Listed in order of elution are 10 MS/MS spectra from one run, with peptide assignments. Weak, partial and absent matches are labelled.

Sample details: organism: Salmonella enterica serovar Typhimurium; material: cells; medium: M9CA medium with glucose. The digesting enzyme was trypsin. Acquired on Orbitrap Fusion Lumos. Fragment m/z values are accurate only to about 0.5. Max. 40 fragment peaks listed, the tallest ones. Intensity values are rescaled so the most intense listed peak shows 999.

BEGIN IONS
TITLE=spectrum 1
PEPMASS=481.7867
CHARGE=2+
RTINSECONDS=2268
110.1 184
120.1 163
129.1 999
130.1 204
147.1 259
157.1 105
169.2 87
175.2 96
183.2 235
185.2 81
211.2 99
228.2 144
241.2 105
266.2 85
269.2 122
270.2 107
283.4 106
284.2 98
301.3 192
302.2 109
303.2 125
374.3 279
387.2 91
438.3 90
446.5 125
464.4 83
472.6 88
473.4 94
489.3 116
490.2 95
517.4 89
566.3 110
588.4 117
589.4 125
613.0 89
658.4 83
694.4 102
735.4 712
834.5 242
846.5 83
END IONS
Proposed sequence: KVFVDAGVK
How sure: very high, 99%
PTMs: none
Theoretical neutral mass: 961.5597 Da
Intensity explained: 52%
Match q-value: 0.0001
Measured neutral mass: 961.559 Da
Peak annotations:
mz,ion
129.1,y1-H2O
735.4,y7
374.3,y4
147.1,y1
834.5,y8
120.1,imm(F)
228.2,b2
303.2,y3
589.4,b5
588.4,y6
489.3,y5
211.2,b2-NH3

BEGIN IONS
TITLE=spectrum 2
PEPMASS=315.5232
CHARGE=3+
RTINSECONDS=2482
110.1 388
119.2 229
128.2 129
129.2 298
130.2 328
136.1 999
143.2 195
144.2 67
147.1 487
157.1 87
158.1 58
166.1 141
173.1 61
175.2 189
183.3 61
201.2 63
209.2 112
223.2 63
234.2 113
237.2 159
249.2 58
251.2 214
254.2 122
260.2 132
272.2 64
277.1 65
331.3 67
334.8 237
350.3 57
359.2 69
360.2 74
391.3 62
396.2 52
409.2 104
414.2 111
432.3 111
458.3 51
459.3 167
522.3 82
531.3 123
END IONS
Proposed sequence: YIHVTAIK
How sure: low, 50%
Close rivals: YIHVTALK (low, 50%)
The I/L forms fit the peaks equally well.
Measured neutral mass: 943.548 Da
Peak annotations under the best match:
mz,ion
136.1,imm(Y)
147.1,y1
110.1,imm(H)
334.8,y6^2
166.1,y3^2
260.2,y2
531.3,y5
414.2,b3
432.3,y4
331.3,y3
277.1,b2
249.2,a2
396.2,b3-H2O

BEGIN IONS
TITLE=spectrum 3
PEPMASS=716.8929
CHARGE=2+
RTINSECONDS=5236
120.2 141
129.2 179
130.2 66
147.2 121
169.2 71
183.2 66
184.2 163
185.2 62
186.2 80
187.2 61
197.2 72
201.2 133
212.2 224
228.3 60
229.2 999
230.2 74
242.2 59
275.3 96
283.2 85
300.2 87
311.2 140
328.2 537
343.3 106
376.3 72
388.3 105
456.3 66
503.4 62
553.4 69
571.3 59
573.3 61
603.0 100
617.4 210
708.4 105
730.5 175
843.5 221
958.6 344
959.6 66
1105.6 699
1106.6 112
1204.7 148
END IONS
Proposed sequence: NNVFDLINDLKK
How sure: very high, 99%
PTMs: none
Theoretical neutral mass: 1431.7722 Da
Intensity explained: 79%
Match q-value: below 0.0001
Measured neutral mass: 1431.771 Da
Peak annotations:
mz,ion
229.2,b2
1105.6,y9
328.2,b3
958.6,y8
212.2,b2-NH3
843.5,y7
617.4,y5
129.2,y1-H2O
730.5,y6
1204.7,y10
120.2,imm(F)
311.2,b3-NH3
201.2,a2
147.2,y1
1106.6,y9 iso1
388.3,y3
603.0,y10^2
275.3,y2
300.2,a3
553.4,y9^2
959.6,y8 iso1
503.4,y4
573.3,b5-NH3

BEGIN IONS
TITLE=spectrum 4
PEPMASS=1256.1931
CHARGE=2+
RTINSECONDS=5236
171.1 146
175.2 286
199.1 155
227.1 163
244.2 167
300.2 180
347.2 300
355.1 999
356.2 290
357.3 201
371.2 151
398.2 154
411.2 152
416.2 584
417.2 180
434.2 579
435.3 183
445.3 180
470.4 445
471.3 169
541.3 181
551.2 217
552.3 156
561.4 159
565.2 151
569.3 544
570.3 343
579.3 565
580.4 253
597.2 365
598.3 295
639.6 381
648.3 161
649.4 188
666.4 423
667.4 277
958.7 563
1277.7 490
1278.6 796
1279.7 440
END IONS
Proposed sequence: AVLEGVPEQPLTPPPGIVTVNIDR
How sure: high, 90%
PTMs: none
Theoretical neutral mass: 2510.3744 Da
Intensity explained: 27%
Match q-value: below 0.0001
Measured neutral mass: 2510.372 Da
Peak annotations:
mz,ion
569.3,b6
1277.7,y12
470.4,b5
666.4,b7
639.6,y12^2
175.2,y1
551.2,b6-H2O
541.3,a6
471.3,b5 iso1
648.3,b7-H2O
171.1,b2

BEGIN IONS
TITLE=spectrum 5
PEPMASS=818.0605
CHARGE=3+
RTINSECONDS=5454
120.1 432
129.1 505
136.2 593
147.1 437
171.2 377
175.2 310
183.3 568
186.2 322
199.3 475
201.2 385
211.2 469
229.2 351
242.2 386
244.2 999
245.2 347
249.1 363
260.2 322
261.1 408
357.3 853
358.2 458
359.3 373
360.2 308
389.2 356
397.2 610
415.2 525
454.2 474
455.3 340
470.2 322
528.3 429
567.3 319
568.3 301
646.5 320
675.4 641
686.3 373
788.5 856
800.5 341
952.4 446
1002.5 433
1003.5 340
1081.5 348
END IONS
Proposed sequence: [Gln->pyro-Glu]-QFSSLQMEVQPLSQENYAELK
How sure: high, 90%
PTMs: cyclisation to pyroglutamate on the N-terminus
Theoretical neutral mass: 2451.1628 Da
Intensity explained: 21%
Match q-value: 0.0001
Measured neutral mass: 2451.160 Da
Peak annotations:
mz,ion
136.2,imm(Y)
129.1,y1-H2O
147.1,y1
120.1,imm(F)
686.3,b12^2
389.2,y3
1081.5,y9
260.2,y2
646.5,y11^2

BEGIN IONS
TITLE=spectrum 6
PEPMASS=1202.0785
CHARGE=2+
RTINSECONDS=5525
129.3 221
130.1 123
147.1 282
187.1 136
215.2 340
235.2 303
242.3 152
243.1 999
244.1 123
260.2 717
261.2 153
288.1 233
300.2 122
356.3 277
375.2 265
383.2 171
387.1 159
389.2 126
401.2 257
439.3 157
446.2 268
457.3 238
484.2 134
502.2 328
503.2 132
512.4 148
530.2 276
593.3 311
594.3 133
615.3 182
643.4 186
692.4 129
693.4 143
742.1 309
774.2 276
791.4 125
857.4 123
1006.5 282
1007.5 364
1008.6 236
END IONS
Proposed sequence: LEITGEVDPHTGWIM[Oxidation]DFADLK
How sure: very high, 99%
PTMs: oxidation on M15
Theoretical neutral mass: 2402.1464 Da
Intensity explained: 48%
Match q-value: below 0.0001
Measured neutral mass: 2402.142 Da
Peak annotations:
mz,ion
243.1,b2
260.2,y2
215.2,a2
593.3,y5
147.1,y1
356.3,b3
446.2,y4
375.2,y3
457.3,b4
643.4,b6
615.3,a6
439.3,b4-H2O
242.3,y2-H2O
594.3,y5 iso1
857.4,b8

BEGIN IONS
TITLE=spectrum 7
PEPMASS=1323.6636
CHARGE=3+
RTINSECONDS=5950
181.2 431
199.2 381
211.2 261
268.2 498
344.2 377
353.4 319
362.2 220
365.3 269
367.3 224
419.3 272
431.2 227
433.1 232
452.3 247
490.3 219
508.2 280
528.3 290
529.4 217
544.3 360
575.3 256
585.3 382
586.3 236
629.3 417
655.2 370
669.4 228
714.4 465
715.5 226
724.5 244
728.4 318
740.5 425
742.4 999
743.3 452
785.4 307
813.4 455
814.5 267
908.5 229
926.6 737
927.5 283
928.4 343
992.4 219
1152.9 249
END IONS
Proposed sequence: ALPTYGPLLPAVVTSANPQEATAALADGTSVSLHM[Oxidation]EGM[Oxidation]R
How sure: low, 55%
Close rivals: none of these (low, 45%)
Measured neutral mass: 3967.969 Da
Peak annotations:
mz,ion
926.6,b9
813.4,b8
585.3,b6-H2O
655.2,y5
528.3,b5-H2O
927.5,b9 iso1
508.2,y4
365.3,b4-H2O
814.5,b8 iso1
575.3,a6
1152.9,y22^2
908.5,b9-H2O
362.2,y3-NH3
490.3,y4-H2O
992.4,y8

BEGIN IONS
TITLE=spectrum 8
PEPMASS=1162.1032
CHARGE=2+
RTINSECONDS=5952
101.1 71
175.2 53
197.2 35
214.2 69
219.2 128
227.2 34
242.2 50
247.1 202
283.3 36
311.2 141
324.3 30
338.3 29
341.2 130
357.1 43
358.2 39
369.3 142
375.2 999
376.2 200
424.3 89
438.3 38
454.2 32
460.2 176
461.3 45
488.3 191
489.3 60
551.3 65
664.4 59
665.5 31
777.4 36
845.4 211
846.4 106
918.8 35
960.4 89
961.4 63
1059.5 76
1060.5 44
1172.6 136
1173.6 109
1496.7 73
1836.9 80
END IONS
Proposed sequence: M[Oxidation]VQIPENPLILVDGSSYLYR
How sure: high, 90%
PTMs: oxidation on M1
Theoretical neutral mass: 2322.1930 Da
Intensity explained: 69%
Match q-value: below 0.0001
Measured neutral mass: 2322.192 Da
Peak annotations:
mz,ion
375.2,b3
845.4,y7
247.1,b2
376.2,b3 iso1
488.3,b4
460.2,a4
1172.6,y10
219.2,a2
1173.6,y10 iso1
846.4,y7 iso1
960.4,y8
1059.5,y9
961.4,y8 iso1
489.3,b4 iso1
175.2,y1
1060.5,y9 iso1
357.1,b3-H2O
918.8,y16^2
338.3,y2

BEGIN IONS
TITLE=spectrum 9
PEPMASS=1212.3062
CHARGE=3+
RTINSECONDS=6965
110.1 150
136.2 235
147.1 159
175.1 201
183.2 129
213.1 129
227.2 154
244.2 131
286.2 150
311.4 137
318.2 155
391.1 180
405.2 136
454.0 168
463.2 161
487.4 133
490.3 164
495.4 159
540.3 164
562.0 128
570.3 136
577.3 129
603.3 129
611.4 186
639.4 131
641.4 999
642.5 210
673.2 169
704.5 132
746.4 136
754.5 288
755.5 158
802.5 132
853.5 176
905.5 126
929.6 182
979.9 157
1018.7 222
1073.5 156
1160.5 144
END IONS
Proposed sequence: IGETFGVSNLALDTQGVGDSSQVVVSGYVLPGLQVK selected as M+1
How sure: moderate, 80%
Close rivals: IGETFGVSNLALDTEGVGDSSQVVVSGYVLPGLQVK (very low, 10%)
More than one sequence is compatible with the scan.
Measured neutral mass: 3633.897 Da (M+1 peak)
Peak annotations under the best match:
mz,ion
641.4,y6
754.5,y7
136.2,imm(Y)
1018.7,b10
642.5,y6 iso1
853.5,y8
147.1,y1
755.5,y7 iso1
1073.5,y10
1160.5,y11
487.4,y4
704.5,b7
244.2,y4^2
577.3,a6
905.5,b9

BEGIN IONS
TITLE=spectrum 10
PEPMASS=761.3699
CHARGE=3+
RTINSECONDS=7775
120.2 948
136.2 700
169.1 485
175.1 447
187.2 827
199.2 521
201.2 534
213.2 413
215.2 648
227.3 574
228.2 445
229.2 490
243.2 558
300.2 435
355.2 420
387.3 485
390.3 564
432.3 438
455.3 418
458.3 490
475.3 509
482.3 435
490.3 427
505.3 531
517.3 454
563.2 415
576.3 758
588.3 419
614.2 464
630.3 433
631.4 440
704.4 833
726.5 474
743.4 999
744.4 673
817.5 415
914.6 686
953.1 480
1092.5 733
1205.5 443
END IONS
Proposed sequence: TLGEFTITLDC[Carbamidomethyl]DVIQADGGTR
How sure: high, 90%
PTMs: carbamidomethylation on C11
Theoretical neutral mass: 2281.0896 Da
Intensity explained: 29%
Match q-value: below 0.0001
Measured neutral mass: 2281.088 Da
Peak annotations:
mz,ion
120.2,imm(F)
704.4,y7
187.2,a2
576.3,y6
215.2,b2
390.3,y4
505.3,y5
175.1,y1
631.4,b6-H2O
817.5,y8